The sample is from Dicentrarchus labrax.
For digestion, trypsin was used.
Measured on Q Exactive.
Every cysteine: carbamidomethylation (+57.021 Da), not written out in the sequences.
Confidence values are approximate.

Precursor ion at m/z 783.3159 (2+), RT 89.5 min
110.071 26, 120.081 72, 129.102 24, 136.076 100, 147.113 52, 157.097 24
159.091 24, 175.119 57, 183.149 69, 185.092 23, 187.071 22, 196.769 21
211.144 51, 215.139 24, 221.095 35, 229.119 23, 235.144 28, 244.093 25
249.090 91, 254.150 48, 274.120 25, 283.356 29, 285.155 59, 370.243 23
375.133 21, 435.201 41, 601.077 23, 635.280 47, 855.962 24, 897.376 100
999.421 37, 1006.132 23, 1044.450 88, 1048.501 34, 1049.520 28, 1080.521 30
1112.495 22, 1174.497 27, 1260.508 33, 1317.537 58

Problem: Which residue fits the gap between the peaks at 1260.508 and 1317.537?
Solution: A residue mass of 57.021, that of glycine (G), matches the observed gap of 57.029.

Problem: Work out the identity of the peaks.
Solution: 175.12 -> y1 +R, 435.20 -> y3 +ME, 635.28 -> y5 +AE, 897.38 -> y7 +DF, 1044.45 -> y8 +F, 1260.51 -> y10 +SE, 1317.54 -> y11 +G, 249.09 -> b2 +M(ox)T, 185.09 -> b2-CH4SO, 375.13 -> b4-H2O, 221.10 -> a2, 120.08 -> immonium F

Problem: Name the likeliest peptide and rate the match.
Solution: M(ox)TGSEFDFAEMER (0.99)

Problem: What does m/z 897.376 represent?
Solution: m/z 897.376 is assigned as y7, that is, the last 7 residues (DFAEMER), charge 1+.

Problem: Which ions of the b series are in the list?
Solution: b2.

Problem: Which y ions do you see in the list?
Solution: y1, y3, y5, y7, y8, y10 and y11.

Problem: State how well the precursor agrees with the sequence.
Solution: The expected m/z is 783.3160, making the error -0.1 ppm.